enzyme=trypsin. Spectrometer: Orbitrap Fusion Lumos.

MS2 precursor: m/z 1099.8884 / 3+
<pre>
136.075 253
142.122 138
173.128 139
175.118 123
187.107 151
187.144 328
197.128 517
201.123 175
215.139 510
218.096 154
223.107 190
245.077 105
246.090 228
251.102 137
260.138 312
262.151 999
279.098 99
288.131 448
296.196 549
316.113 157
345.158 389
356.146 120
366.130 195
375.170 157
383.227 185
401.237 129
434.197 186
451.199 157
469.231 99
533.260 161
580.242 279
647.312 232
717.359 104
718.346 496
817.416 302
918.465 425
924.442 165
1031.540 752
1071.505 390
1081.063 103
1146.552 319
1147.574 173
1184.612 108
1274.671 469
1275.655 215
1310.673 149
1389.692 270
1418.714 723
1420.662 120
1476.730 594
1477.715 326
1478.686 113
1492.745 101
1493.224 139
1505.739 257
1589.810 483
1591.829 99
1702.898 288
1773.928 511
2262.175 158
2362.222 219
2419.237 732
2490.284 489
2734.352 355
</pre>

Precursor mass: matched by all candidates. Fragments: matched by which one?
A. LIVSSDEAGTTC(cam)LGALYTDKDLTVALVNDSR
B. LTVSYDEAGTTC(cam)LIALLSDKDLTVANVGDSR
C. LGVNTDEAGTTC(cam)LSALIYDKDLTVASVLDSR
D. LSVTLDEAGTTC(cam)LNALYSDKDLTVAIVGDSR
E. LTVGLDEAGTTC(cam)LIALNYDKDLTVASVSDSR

LTVSYDEAGTTC(cam)LIALLSDKDLTVANVGDSR, option B.

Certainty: 0.99
Marked peaks: [(175.12, "y1"), (262.15, "y2"), (434.20, "y4"), (533.26, "y5"), (647.31, "y6"), (718.35, "y7"), (817.42, "y8"), (918.47, "y9"), (1031.54, "y10"), (1274.67, "y12"), (1389.69, "y13"), (1476.73, "y14"), (1589.81, "y15"), (1702.90, "y16"), (1773.93, "y17"), (2362.22, "y22"), (2419.24, "y23"), (2490.28, "y24"), (2734.35, "y26"), (1492.75, "y28²⁺"), (215.14, "b2"), (401.24, "b4"), (197.13, "b2-H2O"), (296.20, "b3-H2O"), (383.23, "b4-H2O"), (187.14, "a2"), (173.13, "internal TV-CO"), (187.11, "internal VS"), (201.12, "internal TV"), (223.11, "internal SY-CO"), (245.08, "internal DE"), (251.10, "internal SY"), (279.10, "internal YD"), (316.11, "internal DEA"), (366.13, "internal SYD"), (375.17, "internal TC(cam)L"), (136.08, "imm(Y)")]